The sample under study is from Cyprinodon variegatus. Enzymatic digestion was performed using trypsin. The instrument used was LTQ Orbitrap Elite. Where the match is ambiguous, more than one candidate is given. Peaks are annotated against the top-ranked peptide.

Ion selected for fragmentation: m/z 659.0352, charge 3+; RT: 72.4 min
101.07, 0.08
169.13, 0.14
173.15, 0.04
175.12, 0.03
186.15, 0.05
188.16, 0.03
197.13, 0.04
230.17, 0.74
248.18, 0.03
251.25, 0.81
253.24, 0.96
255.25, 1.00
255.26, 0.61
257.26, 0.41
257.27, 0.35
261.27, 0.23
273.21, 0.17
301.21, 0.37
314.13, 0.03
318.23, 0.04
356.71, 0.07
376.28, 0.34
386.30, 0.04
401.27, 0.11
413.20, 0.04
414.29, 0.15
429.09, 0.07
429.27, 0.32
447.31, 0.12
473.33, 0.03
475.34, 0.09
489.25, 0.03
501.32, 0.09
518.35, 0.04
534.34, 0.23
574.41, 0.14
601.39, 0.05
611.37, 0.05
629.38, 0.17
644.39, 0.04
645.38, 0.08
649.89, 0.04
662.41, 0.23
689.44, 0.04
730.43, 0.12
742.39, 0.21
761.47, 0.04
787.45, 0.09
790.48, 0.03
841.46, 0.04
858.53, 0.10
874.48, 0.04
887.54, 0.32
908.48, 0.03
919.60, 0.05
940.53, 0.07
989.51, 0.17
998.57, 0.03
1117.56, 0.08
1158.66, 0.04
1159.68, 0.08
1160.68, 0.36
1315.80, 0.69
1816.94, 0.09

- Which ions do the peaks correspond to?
  376.28 y1 +K[+229.1629]; 447.31 y2 +A; 534.34 y3 +S; 662.41 y4 +Q; 761.47 y5 +V; 858.53 y6 +P; 301.21 b1 +[+229.1629]-A; 414.29 b2 +I; 501.32 b3 +S; 629.38 b4 +Q; 730.43 b5 +T; 787.45 b6 +G; 874.48 b7 +S; 989.51 b8 +D; 1117.56 b9 +Q; 644.39 y4-H2O; 645.38 y4-NH3; 611.37 b4-H2O; 273.21 a1; 386.30 a2; 473.33 a3; 601.39 a4; 101.07 Q immonium; 230.17 tag ion

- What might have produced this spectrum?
  [+229.1629]-AISQTGSDQPVQSAK[+229.1629] 99%

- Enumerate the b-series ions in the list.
  b1, b2, b3, b4, b5, b6, b7, b8 and b9.

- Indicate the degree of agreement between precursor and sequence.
  The calculated m/z is 659.0335, so the error is +2.5 ppm.

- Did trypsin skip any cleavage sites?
  None were missed.

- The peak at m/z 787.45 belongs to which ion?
  m/z 787.45 corresponds to b6, i.e. the first 6 residues (AISQTG), charge 1+.